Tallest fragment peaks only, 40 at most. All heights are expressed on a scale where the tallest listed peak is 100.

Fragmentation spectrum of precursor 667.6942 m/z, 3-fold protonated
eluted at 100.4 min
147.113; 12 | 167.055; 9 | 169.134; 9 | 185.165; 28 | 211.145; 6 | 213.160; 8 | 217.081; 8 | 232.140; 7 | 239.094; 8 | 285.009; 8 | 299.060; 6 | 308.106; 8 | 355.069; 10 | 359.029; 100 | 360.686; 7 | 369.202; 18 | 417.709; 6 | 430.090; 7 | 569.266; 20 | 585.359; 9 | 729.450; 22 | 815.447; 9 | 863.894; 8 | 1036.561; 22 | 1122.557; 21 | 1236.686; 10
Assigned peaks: 147.113 y1 +K, 729.450 y7, 1036.561 y10 +SGY, 1236.686 y12 +SL, 569.266 b5, 417.709 b8-H2O 2+
Possible sequences:
  KTDSHPVSLSGYGVELAIK	90%
PTMs: none; Chemical formula: C89H145N23O29; Monoisotopic mass: 2000.0579 Da; Precursor mass error: +1.5 ppm; Share of listed intensity explained: 24%; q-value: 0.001; Taxon: Caenorhabditis elegans; Precursor neutral mass: 2000.061 Da

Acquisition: Source species: Caenorhabditis elegans. Sample details: material: whole animals, neuronal proteins labelled by TurboID; genotype: pan-neuronal pkc-1(A160E) gain of function; pan-neuronal TurboID; time: young adult; extract: streptavidin-enriched proteins, total peptides. The digest was prepared with trypsin. The measurements used Q Exactive HF as the mass spectrometer and HCD for fragmentation.